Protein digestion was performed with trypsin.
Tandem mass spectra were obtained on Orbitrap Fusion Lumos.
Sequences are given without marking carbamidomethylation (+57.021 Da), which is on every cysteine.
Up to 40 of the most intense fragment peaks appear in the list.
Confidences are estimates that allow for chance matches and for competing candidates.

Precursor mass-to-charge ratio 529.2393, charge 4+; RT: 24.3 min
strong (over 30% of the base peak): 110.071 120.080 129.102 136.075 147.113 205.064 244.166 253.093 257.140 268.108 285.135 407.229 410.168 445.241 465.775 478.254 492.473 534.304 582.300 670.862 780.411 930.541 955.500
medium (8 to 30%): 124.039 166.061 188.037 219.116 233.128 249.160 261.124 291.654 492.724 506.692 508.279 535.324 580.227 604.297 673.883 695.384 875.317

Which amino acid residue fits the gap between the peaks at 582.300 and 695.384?
A gap of 113.084 fits leucine or isoleucine (L/I), residue mass 113.084.

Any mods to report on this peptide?
No, there is none to report.

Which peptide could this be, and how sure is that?
FHYDNTEHDPYLHSNPK
Chance of being right: 0.99

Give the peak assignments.
- 110.071: imm. H
- 120.080: imm. F
- 129.102: y1-18
- 136.075: imm. Y
- 147.113: y1
- 233.128: int. PY-28
- 244.166: y2
- 253.093: int. HD
- 257.140: a2
- 261.124: int. PY
- 285.135: b2
- 291.654: y5(2+)
- 445.241: y4
- 478.254: y8(2+)
- 492.473: y16(4+)
- 492.724: y16(4+) iso1
- 580.227: b9(2+)
- 582.300: y5
- 604.297: y10(2+)
- 695.384: y6
- 955.500: y8